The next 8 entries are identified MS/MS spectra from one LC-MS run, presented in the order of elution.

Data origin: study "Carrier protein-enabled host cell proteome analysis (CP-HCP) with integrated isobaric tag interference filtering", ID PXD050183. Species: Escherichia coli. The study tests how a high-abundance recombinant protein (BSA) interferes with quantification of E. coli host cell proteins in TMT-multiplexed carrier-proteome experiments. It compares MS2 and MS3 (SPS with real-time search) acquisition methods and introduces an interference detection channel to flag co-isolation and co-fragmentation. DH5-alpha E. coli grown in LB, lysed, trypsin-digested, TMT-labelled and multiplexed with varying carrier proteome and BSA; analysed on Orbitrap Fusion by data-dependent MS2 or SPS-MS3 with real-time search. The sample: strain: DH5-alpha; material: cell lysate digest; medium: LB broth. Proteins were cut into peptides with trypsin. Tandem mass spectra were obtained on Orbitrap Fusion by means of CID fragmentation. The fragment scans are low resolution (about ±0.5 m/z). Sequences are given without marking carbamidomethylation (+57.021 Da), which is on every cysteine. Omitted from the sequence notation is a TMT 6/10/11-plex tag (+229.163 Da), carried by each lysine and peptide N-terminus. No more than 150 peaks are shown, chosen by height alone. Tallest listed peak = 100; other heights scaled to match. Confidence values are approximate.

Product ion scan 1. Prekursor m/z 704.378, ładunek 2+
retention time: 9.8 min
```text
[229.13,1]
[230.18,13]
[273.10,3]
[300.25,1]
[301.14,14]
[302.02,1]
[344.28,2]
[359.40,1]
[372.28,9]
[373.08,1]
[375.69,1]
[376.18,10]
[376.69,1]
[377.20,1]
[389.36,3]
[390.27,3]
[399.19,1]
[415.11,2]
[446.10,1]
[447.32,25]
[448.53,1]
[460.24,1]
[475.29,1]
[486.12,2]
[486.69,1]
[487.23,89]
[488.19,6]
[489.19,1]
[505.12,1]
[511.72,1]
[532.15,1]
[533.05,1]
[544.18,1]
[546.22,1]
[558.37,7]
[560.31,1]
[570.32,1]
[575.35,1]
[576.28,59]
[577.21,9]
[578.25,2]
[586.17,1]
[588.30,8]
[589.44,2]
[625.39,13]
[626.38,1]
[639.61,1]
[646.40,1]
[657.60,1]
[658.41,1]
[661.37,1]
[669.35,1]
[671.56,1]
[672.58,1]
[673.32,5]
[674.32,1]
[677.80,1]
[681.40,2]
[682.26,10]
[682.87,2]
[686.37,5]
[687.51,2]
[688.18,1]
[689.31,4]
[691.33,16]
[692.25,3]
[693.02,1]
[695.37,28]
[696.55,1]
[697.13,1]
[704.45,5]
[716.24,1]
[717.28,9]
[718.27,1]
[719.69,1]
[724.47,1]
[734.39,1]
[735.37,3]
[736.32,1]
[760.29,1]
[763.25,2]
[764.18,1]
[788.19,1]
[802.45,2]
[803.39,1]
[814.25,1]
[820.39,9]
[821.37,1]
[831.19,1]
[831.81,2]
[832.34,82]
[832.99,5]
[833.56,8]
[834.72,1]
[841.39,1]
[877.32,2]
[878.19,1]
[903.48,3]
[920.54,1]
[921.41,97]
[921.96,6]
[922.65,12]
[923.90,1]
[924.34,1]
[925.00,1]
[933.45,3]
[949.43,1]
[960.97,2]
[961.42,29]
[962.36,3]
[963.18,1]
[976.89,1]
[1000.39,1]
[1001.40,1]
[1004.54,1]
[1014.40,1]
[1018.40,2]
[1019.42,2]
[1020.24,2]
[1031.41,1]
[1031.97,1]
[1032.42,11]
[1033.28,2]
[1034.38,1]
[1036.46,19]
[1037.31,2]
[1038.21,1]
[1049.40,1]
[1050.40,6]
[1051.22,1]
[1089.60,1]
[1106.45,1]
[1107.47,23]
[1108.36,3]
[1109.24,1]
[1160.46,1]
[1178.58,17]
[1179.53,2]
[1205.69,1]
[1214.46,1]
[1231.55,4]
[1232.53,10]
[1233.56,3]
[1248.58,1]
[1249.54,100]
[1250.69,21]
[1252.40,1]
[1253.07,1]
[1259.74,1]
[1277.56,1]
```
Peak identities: 273.10 a1, 301.14 b1, 344.28 a2, 372.28 b2, 376.18 y1, 447.32 y2, 487.23 b3, 488.19 b3 13C, 558.37 y3-H2O, 576.28 y3, 577.21 y3 13C, 588.30 b4, 589.44 b4 13C, 673.32 y4-H2O, 689.31 a5, 691.33 y4, 692.25 y4 13C, 695.37 p-H2O++, 717.28 b5, 718.27 b5 13C, 820.39 y5, 821.37 y5 13C, 832.34 b6, 903.48 y6-H2O, 921.41 y6, 933.45 a7, 961.42 b7, 962.36 b7 13C, 1018.40 y7-H2O, 1032.42 b8, 1033.28 b8 13C, 1036.46 y7, 1037.31 y7 13C, 1107.47 y8, 1108.36 y8 13C
Hits:
1) AADTEDEAK (0.99)
Modified residues: only the fixed ones
Formula: C53[13C]8H100N12[15N]2O23
Organism: Escherichia coli

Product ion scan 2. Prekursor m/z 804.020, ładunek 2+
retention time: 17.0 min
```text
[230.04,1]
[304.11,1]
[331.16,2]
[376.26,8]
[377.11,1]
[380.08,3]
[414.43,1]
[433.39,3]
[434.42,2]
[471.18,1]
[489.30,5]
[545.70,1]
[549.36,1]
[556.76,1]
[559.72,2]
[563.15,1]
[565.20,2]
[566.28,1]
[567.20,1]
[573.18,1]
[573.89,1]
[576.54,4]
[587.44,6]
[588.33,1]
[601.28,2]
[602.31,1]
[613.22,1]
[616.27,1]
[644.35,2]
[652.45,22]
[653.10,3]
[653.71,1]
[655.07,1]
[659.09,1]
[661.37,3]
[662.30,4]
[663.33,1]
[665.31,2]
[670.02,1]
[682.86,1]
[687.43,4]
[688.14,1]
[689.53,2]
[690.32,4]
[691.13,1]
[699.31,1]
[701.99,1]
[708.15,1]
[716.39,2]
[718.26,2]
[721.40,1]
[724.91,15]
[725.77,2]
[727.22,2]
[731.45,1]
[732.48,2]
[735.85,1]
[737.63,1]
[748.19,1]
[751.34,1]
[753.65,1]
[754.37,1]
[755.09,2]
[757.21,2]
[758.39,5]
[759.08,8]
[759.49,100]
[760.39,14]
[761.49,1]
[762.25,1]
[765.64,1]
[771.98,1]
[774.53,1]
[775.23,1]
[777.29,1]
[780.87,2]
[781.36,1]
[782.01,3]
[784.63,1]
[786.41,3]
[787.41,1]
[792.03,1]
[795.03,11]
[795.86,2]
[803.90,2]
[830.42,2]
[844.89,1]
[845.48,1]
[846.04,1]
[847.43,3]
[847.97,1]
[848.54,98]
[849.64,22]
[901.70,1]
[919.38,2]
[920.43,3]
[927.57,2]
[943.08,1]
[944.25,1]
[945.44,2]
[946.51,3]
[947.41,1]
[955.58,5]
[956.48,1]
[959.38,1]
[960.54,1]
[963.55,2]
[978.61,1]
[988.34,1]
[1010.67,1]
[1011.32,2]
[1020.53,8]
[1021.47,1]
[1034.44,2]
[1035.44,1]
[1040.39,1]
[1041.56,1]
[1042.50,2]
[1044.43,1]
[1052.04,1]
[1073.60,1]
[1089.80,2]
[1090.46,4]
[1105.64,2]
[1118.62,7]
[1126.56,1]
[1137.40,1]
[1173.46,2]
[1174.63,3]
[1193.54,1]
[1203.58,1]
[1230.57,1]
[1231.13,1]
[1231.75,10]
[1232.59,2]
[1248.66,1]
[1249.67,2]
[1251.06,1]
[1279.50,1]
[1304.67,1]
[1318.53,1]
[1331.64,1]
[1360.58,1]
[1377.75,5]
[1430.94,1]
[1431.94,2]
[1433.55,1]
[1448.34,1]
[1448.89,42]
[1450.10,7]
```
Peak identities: 376.26 y1, 377.11 y1 13C, 489.30 y2, 587.44 b1, 588.33 b1 13C, 644.35 b2, 652.45 y3, 759.49 b3, 760.39 b3 13C, 795.03 p-H2O++, 848.54 y5, 849.64 y5 13C, 946.51 y6-NH3, 947.41 y6-NH3 13C, 955.58 b5, 956.48 b5 13C, 1020.53 y7, 1021.47 y7 13C, 1118.62 b6, 1231.75 b7, 1232.59 b7 13C
Hits:
1) KGDPVYLK (0.99)
Modified residues: only the fixed ones
Formula: C67[13C]12H130N13[15N]3O18
Organism: Escherichia coli

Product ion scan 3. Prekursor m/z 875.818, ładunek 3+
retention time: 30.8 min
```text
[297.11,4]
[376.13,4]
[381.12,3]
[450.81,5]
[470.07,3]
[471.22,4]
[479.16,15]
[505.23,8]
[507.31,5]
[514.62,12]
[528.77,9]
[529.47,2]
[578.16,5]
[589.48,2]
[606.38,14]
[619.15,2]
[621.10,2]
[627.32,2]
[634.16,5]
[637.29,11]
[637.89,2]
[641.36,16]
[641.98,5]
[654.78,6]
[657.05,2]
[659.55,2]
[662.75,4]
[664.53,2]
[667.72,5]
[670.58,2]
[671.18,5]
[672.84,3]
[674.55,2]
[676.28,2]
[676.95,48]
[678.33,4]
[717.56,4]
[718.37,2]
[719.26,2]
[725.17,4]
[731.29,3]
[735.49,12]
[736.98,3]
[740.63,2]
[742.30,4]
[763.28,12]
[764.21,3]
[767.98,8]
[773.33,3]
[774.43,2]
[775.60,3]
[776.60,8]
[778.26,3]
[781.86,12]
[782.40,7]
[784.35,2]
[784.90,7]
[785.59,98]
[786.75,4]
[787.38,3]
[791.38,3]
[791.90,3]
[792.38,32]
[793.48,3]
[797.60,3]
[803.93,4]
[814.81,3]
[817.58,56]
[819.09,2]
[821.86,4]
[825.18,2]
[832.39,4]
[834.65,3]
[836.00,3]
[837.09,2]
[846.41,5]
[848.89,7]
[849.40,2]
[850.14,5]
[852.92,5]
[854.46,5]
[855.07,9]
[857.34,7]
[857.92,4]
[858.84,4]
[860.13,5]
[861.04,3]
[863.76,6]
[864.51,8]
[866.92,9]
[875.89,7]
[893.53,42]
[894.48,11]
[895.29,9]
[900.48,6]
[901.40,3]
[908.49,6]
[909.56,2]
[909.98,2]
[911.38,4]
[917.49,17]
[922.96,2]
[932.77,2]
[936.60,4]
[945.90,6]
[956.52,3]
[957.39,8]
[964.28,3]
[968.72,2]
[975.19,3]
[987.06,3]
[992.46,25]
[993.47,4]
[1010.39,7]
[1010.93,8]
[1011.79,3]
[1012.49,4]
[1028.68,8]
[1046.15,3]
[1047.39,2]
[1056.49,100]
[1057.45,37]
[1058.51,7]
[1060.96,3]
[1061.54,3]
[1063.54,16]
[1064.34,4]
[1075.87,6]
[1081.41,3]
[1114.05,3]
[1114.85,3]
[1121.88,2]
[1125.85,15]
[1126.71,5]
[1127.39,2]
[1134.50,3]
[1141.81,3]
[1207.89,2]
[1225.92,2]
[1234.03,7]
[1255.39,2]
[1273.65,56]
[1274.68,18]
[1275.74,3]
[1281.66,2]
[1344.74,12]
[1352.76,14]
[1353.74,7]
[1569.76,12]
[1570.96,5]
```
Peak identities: 471.22 b2, 479.16 b6++, 505.23 y2, 528.77 b7++, 606.38 y3 or a3, 637.29 y10++, 641.36 b9++, 676.95 b10++, 735.49 y4, 763.28 b4, 764.21 b4 13C, 781.86 b12++, 785.59 y13++, 792.38 y5, 793.48 y5 13C, 817.58 b13++, 866.92 b14++, 893.53 y6, 894.48 y6 13C, 900.48 b5, 901.40 b5 13C, 917.49 b15++, 957.39 b6, 992.46 y7, 993.47 y7 13C, 1010.93 b17++, 1056.49 b7, 1057.45 b7 13C, 1063.54 y8, 1064.34 y8 13C, 1125.85 b19++ or y19-H2O++, 1273.65 y10, 1274.68 y10 13C, 1281.66 b9, 1344.74 y11, 1352.76 b10, 1353.74 b10 13C, 1569.76 y13, 1570.96 y13 13C
Hits:
1) QIYEHGVPQAPLAVTGETEK (0.99)
Modified residues: only the fixed ones
Formula: C112[13C]8H191N27[15N]2O36
Organism: Escherichia coli

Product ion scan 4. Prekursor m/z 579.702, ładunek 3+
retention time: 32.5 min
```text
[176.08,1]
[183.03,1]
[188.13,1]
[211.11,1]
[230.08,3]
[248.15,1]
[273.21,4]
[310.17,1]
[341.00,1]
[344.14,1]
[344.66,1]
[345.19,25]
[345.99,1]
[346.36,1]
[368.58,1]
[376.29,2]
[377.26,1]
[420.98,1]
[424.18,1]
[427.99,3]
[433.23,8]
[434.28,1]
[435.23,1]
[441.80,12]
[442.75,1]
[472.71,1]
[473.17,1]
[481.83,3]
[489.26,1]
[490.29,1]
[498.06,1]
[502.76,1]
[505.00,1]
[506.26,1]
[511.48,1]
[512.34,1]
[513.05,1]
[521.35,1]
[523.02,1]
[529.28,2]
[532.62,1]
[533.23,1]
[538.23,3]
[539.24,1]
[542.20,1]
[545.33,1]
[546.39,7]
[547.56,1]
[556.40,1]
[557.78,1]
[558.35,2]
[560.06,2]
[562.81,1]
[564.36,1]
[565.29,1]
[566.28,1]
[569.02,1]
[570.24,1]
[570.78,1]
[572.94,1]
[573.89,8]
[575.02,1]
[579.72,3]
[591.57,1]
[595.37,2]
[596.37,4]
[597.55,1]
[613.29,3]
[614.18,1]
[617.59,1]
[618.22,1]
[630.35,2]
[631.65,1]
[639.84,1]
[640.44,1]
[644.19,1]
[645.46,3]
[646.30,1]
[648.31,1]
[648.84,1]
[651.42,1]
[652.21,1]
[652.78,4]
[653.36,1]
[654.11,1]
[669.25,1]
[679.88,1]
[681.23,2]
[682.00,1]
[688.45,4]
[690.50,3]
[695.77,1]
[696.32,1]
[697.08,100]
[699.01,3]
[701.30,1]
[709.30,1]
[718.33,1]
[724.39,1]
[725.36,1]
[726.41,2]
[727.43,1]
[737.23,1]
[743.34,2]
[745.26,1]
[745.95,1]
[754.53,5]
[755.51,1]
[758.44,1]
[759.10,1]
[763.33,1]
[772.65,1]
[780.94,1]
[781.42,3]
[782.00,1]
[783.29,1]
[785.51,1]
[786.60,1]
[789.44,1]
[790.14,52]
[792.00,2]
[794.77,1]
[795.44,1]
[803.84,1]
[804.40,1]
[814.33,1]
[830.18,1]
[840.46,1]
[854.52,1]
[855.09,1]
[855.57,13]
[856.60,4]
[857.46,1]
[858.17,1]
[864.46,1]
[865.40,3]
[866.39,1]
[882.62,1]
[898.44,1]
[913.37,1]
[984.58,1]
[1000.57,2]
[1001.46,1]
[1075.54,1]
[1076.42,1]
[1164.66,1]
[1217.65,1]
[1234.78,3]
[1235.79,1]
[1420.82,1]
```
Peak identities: 345.19 b1, 376.29 y1, 377.26 y1 13C, 433.23 y2, 434.28 y2 13C, 441.80 b6++, 538.23 b3-H2O, 539.24 b3-H2O 13C, 546.39 y3, 547.56 y3 13C, 573.89 p-H2O+++, 613.29 b4, 614.18 b4 13C, 645.46 y4, 646.30 y4 13C, 652.78 b10++, 697.08 y11++, 726.41 b5, 727.43 b5 13C, 855.57 y6, 856.60 y6 13C, 865.40 b6-NH3, 866.39 b6-NH3 13C
Hits:
1) DPNGIRPLVLGK (0.99)
Modified residues: only the fixed ones
Formula: C73[13C]8H139N19[15N]2O20
Organism: Escherichia coli

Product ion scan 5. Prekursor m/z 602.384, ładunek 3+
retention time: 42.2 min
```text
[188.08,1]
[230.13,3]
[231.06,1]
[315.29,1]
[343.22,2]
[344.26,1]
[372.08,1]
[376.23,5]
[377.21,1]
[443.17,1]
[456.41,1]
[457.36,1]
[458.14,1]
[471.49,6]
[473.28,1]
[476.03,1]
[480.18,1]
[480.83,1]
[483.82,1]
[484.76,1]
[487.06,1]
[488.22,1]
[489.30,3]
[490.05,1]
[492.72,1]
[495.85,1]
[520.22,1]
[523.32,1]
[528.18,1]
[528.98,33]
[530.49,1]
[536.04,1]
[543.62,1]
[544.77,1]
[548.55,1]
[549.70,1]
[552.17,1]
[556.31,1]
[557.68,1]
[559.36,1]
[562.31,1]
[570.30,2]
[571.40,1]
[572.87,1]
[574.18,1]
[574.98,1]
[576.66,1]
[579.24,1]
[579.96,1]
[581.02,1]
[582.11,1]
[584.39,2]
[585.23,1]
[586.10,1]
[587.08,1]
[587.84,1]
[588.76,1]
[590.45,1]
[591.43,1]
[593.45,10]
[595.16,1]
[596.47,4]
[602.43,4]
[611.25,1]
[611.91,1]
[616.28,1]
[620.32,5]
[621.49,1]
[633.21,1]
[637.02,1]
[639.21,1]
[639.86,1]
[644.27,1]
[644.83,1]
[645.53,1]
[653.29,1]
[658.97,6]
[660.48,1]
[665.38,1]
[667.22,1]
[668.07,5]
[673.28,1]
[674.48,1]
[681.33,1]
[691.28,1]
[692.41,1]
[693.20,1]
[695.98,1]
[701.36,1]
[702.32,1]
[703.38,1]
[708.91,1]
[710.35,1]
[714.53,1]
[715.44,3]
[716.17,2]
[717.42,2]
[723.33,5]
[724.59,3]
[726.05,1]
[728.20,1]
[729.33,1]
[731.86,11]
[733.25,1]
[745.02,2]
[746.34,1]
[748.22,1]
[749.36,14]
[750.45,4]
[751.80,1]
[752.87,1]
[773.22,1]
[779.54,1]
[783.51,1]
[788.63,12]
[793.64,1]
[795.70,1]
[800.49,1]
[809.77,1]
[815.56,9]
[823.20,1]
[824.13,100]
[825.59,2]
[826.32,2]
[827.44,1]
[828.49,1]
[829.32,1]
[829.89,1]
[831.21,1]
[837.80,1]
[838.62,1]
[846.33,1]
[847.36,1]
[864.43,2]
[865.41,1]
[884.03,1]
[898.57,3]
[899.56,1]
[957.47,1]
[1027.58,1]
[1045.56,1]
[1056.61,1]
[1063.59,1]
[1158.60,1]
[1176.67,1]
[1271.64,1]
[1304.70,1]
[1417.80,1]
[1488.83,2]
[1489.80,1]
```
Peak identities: 343.22 b1, 376.23 y1, 377.21 y1 13C, 471.49 b4++, 489.30 y2, 528.98 b5++, 593.45 b6++, 596.47 p-H2O+++, 620.32 y3, 621.49 y3 13C, 668.07 y7++, 715.44 b8++, 731.86 y8++, 749.36 y4, 750.45 y4 13C, 864.43 y5, 865.41 y5 13C
Hits:
1) LQLKDEMLK (0.99)
Modified residues: only the fixed ones
Formula: C73[13C]12H148N15[15N]3O21S
Organism: Escherichia coli

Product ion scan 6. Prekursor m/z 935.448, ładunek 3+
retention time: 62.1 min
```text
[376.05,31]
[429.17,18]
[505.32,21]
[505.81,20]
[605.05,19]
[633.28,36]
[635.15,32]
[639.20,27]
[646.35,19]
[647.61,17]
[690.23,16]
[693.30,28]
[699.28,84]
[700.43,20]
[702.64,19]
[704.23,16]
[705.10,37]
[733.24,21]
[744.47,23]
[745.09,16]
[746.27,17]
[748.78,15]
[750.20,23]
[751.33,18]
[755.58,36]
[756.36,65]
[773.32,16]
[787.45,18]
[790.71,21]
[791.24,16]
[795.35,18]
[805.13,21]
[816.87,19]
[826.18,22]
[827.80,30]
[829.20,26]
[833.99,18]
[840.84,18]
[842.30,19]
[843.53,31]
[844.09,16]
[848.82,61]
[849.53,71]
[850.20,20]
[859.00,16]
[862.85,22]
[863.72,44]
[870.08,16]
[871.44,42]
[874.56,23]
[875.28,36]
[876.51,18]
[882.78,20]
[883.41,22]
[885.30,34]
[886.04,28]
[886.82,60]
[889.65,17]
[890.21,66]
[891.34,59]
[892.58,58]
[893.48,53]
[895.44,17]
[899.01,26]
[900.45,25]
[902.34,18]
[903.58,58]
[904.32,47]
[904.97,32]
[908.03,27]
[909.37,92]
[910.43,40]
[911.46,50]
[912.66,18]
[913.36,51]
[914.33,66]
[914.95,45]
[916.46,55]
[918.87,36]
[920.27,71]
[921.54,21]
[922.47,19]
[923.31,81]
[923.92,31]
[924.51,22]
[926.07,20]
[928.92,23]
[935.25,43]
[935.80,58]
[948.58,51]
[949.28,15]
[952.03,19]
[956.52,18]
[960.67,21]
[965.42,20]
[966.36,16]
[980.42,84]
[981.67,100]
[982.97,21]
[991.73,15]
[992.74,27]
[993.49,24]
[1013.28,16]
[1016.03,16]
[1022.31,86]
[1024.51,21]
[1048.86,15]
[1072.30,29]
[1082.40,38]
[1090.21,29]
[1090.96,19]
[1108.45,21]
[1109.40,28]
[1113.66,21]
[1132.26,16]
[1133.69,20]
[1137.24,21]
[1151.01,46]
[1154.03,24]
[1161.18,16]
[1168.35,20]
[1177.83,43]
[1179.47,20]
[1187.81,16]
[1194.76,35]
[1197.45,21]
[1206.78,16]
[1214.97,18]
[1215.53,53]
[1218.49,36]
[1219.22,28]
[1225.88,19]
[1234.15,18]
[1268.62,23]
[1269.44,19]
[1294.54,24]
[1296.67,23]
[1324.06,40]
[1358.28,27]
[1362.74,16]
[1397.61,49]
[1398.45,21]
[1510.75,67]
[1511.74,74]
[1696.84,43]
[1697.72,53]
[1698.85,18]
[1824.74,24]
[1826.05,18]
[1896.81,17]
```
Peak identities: 376.05 y1, 505.32 y2, 633.28 y3, 635.15 b9++, 699.28 b10++, 704.23 y9++, 733.24 b4, 848.82 b12++, 902.34 b6-NH3, 909.37 y5, 910.43 y5 13C, 913.36 b13++, 948.58 b14++, 980.42 y6, 1022.31 b15++, 1082.40 b7, 1108.45 y7, 1179.47 b8-H2O, 1197.45 b8, 1215.53 b18++, 1268.62 b9, 1269.44 b9 13C, 1294.54 y8, 1397.61 b10, 1398.45 b10 13C, 1510.75 b11, 1511.74 b11 13C, 1696.84 b12, 1697.72 b12 13C, 1824.74 b13
Hits:
1) EM[+15.9949]NIADYDAELWQAM[+15.9949]EQEK (0.99)
Modified residues: oxidation on M2 and oxidation on M15
Formula: C115[13C]8H188N26[15N]2O42S2
Organism: Escherichia coli

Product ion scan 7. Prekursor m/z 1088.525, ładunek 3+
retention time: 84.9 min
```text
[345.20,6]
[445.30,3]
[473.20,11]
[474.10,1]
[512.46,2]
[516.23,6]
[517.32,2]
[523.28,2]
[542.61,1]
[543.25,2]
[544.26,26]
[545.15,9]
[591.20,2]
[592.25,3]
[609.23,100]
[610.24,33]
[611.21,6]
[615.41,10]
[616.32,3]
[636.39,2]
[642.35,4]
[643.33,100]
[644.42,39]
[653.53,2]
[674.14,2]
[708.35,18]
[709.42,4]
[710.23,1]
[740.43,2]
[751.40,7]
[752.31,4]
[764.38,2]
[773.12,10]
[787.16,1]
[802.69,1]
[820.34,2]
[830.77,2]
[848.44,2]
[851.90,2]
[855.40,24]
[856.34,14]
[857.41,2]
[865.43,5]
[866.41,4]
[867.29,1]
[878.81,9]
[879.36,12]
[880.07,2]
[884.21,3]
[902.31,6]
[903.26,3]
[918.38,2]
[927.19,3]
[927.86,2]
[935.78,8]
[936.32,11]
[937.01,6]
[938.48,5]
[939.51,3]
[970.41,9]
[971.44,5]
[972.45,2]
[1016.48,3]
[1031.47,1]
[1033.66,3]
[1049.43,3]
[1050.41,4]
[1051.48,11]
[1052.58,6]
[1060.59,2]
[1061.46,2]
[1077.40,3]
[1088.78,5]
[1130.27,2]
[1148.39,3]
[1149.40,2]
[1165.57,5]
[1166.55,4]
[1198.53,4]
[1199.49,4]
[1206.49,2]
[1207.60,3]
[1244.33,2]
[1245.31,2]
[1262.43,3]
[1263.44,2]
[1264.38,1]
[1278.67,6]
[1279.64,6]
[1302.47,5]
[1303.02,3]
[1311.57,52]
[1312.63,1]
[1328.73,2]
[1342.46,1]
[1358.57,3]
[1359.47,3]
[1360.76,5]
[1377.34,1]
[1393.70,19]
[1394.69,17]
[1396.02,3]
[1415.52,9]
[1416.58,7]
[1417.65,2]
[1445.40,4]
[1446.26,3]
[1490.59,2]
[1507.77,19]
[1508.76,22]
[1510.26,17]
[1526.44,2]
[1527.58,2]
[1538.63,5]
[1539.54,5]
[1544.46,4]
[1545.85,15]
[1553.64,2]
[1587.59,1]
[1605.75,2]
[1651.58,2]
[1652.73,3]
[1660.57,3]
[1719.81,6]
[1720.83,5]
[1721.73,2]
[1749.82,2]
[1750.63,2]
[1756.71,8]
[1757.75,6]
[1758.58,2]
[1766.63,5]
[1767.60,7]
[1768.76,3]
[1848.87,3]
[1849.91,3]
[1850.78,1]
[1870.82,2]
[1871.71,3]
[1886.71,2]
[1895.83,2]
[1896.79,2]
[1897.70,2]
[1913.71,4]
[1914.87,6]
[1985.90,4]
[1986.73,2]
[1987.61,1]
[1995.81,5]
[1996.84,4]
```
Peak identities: 345.20 b1, 445.30 a2, 473.20 b2, 474.10 b2 13C, 516.23 a3, 544.26 b3, 545.15 b3 13C, 592.25 y5-NH3, 609.23 y5, 610.24 y5 13C, 615.41 a4, 643.33 b4, 644.42 b4 13C, 708.35 y6, 709.42 y6 13C, 773.12 y13++, 855.40 y7, 856.34 y7 13C, 879.36 y15++, 936.32 y16++, 938.48 b7, 939.51 b7 13C, 970.41 y8, 971.44 y8 13C, 1051.48 b8, 1052.58 b8 13C, 1165.57 b9, 1166.55 b9 13C, 1198.53 y10, 1262.43 y22++, 1278.67 b10, 1311.57 y23++, 1358.57 y11, 1359.47 y11 13C, 1360.76 y24++, 1393.70 b11, 1394.69 b11 13C, 1396.02 y25++, 1415.52 y12, 1416.58 y12 13C, 1507.77 b12, 1508.76 b12 13C, 1719.81 b14, 1720.83 b14 13C, 1756.71 y15, 1757.75 y15 13C, 1848.87 b15, 1849.91 b15 13C, 1870.82 y16, 1871.71 y16 13C, 1985.90 y17, 1986.73 y17 13C
Hits:
1) DQAVPPTINLDNPDEGCDLDFVPHEAR (0.99)
Modified residues: only the fixed ones
Formula: C137[13C]4H216N37[15N]O49S
Organism: Escherichia coli

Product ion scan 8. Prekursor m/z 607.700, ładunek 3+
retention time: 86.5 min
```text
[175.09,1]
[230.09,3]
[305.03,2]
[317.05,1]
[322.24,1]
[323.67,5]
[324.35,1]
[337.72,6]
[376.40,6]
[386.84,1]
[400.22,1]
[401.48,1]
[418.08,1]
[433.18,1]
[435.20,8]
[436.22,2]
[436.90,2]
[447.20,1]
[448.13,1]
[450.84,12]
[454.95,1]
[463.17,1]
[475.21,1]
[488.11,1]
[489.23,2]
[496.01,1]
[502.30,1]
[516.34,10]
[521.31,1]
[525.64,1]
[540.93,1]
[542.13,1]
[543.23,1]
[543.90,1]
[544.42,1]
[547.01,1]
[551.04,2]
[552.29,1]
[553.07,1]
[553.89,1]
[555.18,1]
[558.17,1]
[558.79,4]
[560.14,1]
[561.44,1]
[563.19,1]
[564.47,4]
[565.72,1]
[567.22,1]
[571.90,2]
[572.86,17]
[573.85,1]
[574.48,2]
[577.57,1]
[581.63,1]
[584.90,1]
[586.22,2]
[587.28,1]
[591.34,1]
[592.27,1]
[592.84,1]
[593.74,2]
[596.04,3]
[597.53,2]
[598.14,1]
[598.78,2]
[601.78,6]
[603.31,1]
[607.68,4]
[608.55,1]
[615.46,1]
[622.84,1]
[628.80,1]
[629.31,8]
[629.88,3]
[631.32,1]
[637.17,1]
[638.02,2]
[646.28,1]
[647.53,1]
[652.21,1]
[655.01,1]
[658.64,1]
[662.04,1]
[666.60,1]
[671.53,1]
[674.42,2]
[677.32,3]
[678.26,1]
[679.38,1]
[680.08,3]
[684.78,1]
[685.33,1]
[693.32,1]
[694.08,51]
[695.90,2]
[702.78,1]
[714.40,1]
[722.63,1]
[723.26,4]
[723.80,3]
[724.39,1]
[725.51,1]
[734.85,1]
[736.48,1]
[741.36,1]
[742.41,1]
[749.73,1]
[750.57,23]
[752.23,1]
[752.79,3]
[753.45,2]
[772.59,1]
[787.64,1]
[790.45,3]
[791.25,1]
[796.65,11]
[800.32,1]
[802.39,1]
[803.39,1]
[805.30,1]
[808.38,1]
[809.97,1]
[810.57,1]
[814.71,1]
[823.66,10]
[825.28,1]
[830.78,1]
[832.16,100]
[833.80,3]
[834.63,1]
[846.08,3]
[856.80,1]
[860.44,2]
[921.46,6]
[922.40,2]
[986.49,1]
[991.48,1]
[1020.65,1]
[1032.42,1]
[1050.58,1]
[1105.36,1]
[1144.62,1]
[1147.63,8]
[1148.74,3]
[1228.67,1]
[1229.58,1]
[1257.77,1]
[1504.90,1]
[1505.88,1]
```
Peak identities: 337.72 b2++, 435.20 y3, 436.22 y3 13C, 450.84 b4++, 516.34 b5++, 572.86 b6++, 601.78 p-H2O+++, 629.31 b7++, 677.32 y5, 678.26 y5 13C, 694.08 b8++, 750.57 b9++, 752.79 y10++, 790.45 y6, 823.66 b10++, 921.46 y7, 922.40 y7 13C, 1147.63 y9, 1148.74 y9 13C
Hits:
1) SKPEMLIELFR (0.99)
Modified residues: only the fixed ones
Formula: C78[13C]8H143N17[15N]2O21S
Organism: Escherichia coli